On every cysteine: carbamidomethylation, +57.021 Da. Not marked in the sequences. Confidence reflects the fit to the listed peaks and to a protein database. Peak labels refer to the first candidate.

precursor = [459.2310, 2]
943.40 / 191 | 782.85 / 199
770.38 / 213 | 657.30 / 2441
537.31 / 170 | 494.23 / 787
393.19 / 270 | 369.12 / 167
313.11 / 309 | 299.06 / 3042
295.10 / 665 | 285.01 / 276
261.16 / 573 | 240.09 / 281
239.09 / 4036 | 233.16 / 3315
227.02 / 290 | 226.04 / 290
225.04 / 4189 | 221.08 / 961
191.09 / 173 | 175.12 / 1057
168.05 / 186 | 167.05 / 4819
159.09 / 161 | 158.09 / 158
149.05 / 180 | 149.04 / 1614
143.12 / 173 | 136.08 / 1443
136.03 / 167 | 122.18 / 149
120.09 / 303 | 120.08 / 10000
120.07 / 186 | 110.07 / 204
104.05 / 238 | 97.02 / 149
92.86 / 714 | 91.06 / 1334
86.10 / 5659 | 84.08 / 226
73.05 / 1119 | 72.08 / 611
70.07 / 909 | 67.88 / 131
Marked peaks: 175.12 is y1 +R; 393.19 is y3 +AM(ox); 494.23 is y4 +T; 657.30 is y5 +Y; 770.38 is y6 +L; 261.16 is b2 +FL; 158.09 is y1-NH3; 233.16 is a2; 86.10 is imm L/I; 104.05 is imm M; 120.08 is imm F; 136.08 is imm Y
Call: FLYTAM(ox)R
Estimated probability: 98%
Alternatives: -
Formula: C42H64N10O11S; Monoisotopic mass: 916.4477 Da; Mass error: -0.2 ppm; Bond coverage: 5 of 6; Order not fixed by the main ion series: A5-M6

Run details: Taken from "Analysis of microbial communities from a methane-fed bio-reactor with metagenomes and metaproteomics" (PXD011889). Conditions of this sample: organism: bioreactor microbial community (Methylocystis, Pseudoxanthomonas, Meiothermus); treatment: methane with selenate as electron acceptor. The protein sample was treated with trypsin for digestion. Mass spectrometer: Q Exactive Plus. Fragmentation method: HCD.